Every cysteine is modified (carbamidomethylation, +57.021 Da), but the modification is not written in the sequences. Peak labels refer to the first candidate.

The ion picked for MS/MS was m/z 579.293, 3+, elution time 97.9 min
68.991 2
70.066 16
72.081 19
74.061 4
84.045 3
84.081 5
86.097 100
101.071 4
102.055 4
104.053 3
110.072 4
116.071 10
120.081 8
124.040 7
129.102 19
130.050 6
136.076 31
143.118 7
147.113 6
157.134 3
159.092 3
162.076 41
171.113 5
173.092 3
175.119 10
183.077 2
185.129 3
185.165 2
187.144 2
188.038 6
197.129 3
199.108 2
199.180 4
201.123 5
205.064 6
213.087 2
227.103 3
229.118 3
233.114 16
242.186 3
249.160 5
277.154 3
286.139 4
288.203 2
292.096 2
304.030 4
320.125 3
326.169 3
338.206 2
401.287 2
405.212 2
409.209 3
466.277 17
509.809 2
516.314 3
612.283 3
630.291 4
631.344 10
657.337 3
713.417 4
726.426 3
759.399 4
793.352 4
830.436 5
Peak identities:
immonium P 70.07
immonium V 72.08
immonium Q-NH3 84.05
immonium L/I 86.10
immonium Q 101.07
immonium M 104.05
immonium Y 136.08
VA-CO internal 143.12
LA-CO internal 157.13
VA internal 171.11
y1 175.12
LA internal 185.13
PV internal 197.13
DI-CO internal 201.12
b2 205.06
DI internal 229.12
YL-CO internal 249.16
YL internal 277.15
y2 288.20
b3 292.10
y3 401.29
VAAY internal 405.21
y4 516.31
b7-H2O 612.28
b7 630.29
y5 631.34
y6 759.40
b8 793.35
y7 830.44
Suggested sequence: GM(+15.99)SPVAAYLAQDDIIR
Conf.: 99%
Monoisotopic mass: 1734.8611 Da; Matched intensity: 56%; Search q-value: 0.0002; Neutral mass: 1734.857 Da; Order not fixed by the main ion series: G1-M2, P4-A7

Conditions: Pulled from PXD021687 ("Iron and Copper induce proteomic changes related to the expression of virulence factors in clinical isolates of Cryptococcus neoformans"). This one is from Cryptococcus neoformans VNI. Conditions of this sample: strain: clinical isolate 2807 (VNI); material: cytoplasmic protein extract of yeast cells; medium: minimal medium. enzyme=trypsin. The instrument was Q Exactive HF.